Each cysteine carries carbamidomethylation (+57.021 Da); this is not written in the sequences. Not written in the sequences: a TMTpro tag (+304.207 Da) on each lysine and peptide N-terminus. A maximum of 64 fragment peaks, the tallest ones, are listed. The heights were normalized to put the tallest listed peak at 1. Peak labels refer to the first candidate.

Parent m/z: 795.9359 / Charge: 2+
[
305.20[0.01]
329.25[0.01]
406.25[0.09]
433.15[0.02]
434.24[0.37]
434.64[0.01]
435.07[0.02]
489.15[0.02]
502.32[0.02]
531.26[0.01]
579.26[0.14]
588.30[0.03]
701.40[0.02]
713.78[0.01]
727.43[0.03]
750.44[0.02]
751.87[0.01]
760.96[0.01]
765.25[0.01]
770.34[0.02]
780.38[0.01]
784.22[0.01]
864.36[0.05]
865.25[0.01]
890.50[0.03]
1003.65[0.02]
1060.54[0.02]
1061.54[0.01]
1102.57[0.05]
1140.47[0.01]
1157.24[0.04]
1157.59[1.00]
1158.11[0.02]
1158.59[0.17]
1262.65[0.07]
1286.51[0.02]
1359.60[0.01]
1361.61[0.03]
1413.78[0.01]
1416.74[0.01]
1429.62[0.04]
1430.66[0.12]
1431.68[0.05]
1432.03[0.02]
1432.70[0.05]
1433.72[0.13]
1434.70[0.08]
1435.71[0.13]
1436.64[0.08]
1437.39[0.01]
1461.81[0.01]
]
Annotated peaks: 406.25 (a1); 434.24 (b1); 579.26 (y10^2); 588.30 (y5); 727.43 (b4); 864.36 (y7); 865.25 (y7 isotope); 890.50 (b5); 1003.65 (b6); 1060.54 (y9); 1061.54 (y9 isotope); 1102.57 (b7); 1157.59 (y10); 1262.65 (b8); 1416.74 (b10)
First choice: EPPVYIVCPGR (confidence 0.99)
Modifications: only the fixed ones
Formula: C66[13C]7H116N16[15N]2O19S
Calculated monoisotopic mass: 1589.8560 Da
Precursor mass error: +0.8 ppm
Backbone bonds with an ion: 8 of 10
Protein match: Phenylalanine--tRNA ligase alpha subunit (pheS, A0A291Q3S0)
Protein positions: 209-219
Taxon: Streptomyces formicae
Measured neutral mass: 1589.857 Da
Order not fixed by the main ion series: P3-V4, P9-G10

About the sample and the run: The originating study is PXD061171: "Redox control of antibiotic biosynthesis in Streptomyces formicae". In terms of species, the sample is from Streptomyces formicae. The sample: material: whole-cell biomass; medium: SFM agar; time: 5 days growth. Cleaved with trypsin. Peptides were fragmented with CID and the spectra were recorded on Orbitrap Eclipse. The fragment scans are low resolution (about ±0.5 m/z).